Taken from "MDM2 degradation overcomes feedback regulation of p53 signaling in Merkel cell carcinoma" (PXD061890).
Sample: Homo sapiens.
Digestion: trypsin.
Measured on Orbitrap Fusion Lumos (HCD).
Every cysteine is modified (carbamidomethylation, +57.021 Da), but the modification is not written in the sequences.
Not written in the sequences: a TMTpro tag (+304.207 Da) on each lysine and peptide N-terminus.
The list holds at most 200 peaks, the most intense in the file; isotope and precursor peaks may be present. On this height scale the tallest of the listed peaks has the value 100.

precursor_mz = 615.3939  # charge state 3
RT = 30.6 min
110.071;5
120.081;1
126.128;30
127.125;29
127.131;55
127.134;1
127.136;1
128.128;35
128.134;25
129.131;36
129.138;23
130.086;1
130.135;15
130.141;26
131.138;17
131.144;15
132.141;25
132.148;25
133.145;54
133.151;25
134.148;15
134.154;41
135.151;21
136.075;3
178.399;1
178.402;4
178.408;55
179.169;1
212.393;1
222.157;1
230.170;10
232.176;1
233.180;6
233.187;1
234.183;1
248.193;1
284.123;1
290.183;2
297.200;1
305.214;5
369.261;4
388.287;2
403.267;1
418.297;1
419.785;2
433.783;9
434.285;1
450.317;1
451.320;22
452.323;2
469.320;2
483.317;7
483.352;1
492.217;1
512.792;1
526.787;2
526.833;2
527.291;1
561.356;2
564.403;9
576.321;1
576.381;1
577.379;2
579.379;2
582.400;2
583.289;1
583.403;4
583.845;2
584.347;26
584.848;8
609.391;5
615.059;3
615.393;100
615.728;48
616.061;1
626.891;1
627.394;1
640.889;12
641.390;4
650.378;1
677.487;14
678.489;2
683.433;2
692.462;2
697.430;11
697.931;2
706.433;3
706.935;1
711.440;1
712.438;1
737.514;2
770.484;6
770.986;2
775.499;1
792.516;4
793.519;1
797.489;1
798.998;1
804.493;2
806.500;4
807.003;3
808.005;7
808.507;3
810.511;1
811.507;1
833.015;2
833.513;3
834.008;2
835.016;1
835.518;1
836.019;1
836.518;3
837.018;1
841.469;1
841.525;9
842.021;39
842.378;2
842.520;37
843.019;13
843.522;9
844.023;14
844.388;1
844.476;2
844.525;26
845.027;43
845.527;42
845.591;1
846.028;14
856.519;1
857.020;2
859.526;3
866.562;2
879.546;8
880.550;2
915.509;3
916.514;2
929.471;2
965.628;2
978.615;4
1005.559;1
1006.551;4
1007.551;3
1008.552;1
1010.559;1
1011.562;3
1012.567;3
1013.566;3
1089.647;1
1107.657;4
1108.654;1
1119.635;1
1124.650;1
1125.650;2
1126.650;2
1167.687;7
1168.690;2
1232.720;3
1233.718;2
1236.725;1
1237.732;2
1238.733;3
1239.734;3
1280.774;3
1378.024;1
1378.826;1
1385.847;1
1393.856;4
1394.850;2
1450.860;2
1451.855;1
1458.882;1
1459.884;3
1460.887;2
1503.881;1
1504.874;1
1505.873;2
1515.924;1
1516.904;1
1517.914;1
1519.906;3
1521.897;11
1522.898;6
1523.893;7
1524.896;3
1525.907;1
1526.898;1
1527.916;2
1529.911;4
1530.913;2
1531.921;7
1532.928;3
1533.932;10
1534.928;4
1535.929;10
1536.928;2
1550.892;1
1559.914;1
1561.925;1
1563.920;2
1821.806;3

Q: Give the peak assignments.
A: 615.393 p³⁺; 127.131 reporter ion; 133.145 reporter ion; 615.728 p³⁺ 13C; 134.154 reporter ion; 129.131 reporter ion; 128.128 reporter ion; 126.128 reporter ion; 127.125 reporter ion; 584.347 b5²⁺; 130.141 reporter ion; 132.148 reporter ion; 128.134 reporter ion; 133.151 reporter ion; 132.141 reporter ion; 129.138 reporter ion; 451.320 y1; 135.151 reporter ion; 131.138 reporter ion; 130.135 reporter ion; 134.148 reporter ion; 131.144 reporter ion; 677.487 y3; 640.889 b6²⁺; 697.430 b7²⁺; 564.403 y2; 433.783 b2²⁺; 879.546 y5; 584.848 b5²⁺ 13C; 483.317 b3²⁺; 1167.687 b5; 305.214 cleaved tag; 609.391 p-H2O³⁺; 1107.657 y7; 641.390 b6²⁺ 13C; 1393.856 b7; 792.516 y4; 978.615 y6; 369.261 b1²⁺; 1280.774 b6; 697.931 b7²⁺ 13C; 880.550 y5 13C; 678.489 y3 13C; 526.833 b4²⁺; 737.514 b1; 965.628 b3; 1394.850 b7 13C; 452.323 y1 13C; 1168.690 b5 13C; 866.562 b2; 127.134 reporter ion; 1108.654 y7 13C; 127.136 reporter ion; 1089.647 y7-H2O; 616.061 p³⁺ 13C2; 434.285 b2²⁺ 13C; 793.519 y4 13C

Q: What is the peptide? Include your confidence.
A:
#1 KEVSDLIK: firm

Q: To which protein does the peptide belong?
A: Nuclear pore complex protein Nup205 (NUP205, Q92621), residues 215 to 222.

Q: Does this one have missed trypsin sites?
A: 1 altogether: after K1.

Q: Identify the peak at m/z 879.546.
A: At m/z 879.546: y5, corresponding to the last 5 residues (SDLIK), charge 1+.